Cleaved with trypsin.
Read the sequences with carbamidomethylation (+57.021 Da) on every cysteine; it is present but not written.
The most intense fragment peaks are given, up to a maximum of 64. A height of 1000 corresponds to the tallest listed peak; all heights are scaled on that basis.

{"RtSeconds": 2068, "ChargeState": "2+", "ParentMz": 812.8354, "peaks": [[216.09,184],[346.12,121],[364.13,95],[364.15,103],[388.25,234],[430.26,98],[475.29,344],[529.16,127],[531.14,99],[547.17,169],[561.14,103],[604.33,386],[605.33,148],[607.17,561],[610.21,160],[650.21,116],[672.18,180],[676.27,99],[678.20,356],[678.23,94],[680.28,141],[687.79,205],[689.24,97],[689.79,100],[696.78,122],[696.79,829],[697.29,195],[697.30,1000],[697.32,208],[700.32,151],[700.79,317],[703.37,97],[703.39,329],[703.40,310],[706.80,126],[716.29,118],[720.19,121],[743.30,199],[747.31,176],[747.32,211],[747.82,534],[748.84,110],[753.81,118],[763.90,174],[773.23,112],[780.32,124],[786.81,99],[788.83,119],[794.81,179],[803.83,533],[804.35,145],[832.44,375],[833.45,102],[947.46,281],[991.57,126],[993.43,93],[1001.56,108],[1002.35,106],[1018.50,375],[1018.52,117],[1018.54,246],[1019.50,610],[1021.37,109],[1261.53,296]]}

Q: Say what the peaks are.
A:
  388.25 y3 +QLK
  475.29 y4 +S
  604.33 y5 +E
  703.40 y6 +V
  832.44 y7 +E
  947.46 y8 +D
  1018.50 y9 +A
  1261.53 y10 +Y(+79.97)
  696.79 y11²⁺ +M
  747.31 y12²⁺ +T
  364.13 b3 +MTM
  607.17 b4 +Y(+79.97)
  678.20 b5 +A
  687.79 y11-H2O²⁺
  346.12 b3-H2O
  803.83 precursor-H2O²⁺
  561.14 internal MY(+79.97)AD
  697.30 y11²⁺ M+1

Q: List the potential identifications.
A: {"MTMY(+79.97)ADEVESQLK": 0.99}

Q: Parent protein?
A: Nuclear cap-binding protein subunit 3 (NCBP3, Q53F19), residues 422 to 434.